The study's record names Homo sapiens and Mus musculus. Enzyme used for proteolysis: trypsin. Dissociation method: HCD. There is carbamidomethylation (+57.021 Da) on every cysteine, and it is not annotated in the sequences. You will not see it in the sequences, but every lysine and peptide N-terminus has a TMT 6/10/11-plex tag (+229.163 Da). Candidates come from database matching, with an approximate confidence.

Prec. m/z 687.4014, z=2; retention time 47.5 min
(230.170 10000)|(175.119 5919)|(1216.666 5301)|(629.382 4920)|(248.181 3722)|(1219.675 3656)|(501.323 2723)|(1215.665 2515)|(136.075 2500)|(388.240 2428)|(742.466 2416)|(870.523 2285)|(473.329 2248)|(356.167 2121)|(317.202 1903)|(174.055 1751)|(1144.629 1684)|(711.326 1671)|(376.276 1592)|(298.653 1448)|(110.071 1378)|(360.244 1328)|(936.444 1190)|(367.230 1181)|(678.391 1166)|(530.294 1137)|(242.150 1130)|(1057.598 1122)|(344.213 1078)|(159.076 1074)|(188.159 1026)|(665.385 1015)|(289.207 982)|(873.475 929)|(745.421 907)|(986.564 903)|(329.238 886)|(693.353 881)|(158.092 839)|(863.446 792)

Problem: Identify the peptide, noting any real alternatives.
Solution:
  SALQLQVTER (99%)

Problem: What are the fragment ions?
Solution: 175.12: y1; 745.42: y6; 873.48: y7; 986.56: y8; 1057.60: y9; 317.20: b1; 388.24: b2; 501.32: b3; 629.38: b4; 742.47: b5; 870.52: b6; 158.09: y1-NH3; 289.21: a1; 360.24: a2; 473.33: a3; 678.39: p-H2O^2; 230.17: intact tag

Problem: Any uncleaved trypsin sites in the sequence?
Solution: None were missed.

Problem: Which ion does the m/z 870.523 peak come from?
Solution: At m/z 870.523 the ion is b6, which denotes the first 6 residues (SALQLQ), charge 1+.